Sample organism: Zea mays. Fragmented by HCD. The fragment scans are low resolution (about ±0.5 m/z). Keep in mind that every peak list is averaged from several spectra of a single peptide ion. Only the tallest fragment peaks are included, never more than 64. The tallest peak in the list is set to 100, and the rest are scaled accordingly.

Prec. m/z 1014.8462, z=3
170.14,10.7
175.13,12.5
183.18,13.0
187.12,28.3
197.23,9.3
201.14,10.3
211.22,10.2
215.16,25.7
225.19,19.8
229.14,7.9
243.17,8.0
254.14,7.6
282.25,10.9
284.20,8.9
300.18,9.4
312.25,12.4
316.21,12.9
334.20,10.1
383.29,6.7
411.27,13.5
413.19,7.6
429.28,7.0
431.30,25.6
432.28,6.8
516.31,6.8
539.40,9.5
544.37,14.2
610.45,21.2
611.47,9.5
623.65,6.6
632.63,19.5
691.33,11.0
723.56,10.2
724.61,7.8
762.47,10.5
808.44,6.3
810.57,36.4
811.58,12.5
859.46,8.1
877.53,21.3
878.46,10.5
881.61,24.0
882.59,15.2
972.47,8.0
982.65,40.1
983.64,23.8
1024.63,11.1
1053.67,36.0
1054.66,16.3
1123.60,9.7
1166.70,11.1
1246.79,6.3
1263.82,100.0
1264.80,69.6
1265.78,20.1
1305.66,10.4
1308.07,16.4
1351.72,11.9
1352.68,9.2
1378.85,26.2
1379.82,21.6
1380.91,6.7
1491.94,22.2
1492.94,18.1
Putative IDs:
* ELGEPMSDLFADFVLDPLATASIAQVHR (0.99)
Modified residues: none | Intensity explained: 69%
Peak labels: 175.13 -> y1, 215.16 -> a2 or b4²⁺, 225.19 -> b2-H2O, 243.17 -> b2, 282.25 -> b3-H2O, 300.18 -> b3, 312.25 -> y2, 411.27 -> y3 or b4-H2O, 429.28 -> b4, 539.40 -> y4, 610.45 -> y5, 611.47 -> y5+i, 632.63 -> y12²⁺, 691.33 -> y19³⁺, 723.56 -> y6, 810.57 -> y7, 811.58 -> y7+i, 859.46 -> b8, 881.61 -> y8, 882.59 -> y8+i, 972.47 -> b9, 982.65 -> y9, 983.64 -> y9+i, 1053.67 -> y10, 1054.66 -> y10+i, 1166.70 -> y11, 1246.79 -> y12-NH3, 1263.82 -> y12, 1264.80 -> y12+i, 1305.66 -> b12, 1308.07 -> y24²⁺ or b25-H2O²⁺, 1378.85 -> y13, 1379.82 -> y13+i, 1491.94 -> y14, 1492.94 -> y14+i